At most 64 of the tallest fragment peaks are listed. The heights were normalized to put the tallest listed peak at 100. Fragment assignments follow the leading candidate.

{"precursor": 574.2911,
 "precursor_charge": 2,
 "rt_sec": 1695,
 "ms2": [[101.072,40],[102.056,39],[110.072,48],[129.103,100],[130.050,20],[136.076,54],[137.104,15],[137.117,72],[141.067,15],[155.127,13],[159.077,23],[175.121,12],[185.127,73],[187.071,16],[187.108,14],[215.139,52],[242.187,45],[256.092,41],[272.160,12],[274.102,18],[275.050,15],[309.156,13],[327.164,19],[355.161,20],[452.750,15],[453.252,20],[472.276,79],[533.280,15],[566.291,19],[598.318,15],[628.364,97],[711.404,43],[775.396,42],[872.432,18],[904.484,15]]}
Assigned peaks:
y1 +R[+10.0083]: 185.127
y2 +S: 272.160
y4 +TV: 472.276
y6 +GV: 628.364
y7 +M[+15.9949]: 775.396
b2 +EG: 187.071
b3 +S: 274.102
y7-CH4SO: 711.404
b3-H2O: 256.092
b4-H2O: 355.161
a1: 102.056
a2: 159.077
Sequence: EGSVM[+15.9949]GVTVSR[+10.0083] (0.90)
Modified residues: oxidation on M5 and a heavy SILAC label on R11
Monoisotopic mass: 1146.5578 Da
Mass error: +8.5 ppm
Share of listed intensity explained: 43%
Bonds covered: 7 of 10
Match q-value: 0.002
Measured neutral mass: 1146.568 Da
Residues the ladder does not order: E1-G2, G6-V7, T8-V9

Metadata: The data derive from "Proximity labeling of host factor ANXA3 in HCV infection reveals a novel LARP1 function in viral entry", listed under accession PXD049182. Recorded for this sample: organism: Homo sapiens; hepatitis C virus; strain: Huh7.5; material: cell lysate streptavidin pull-down; extract: biotinylated proteins, streptavidin enrichment, in-gel trypsin digest. Digestion: trypsin. For these measurements the instrument was Q Exactive and fragmentation was done by HCD.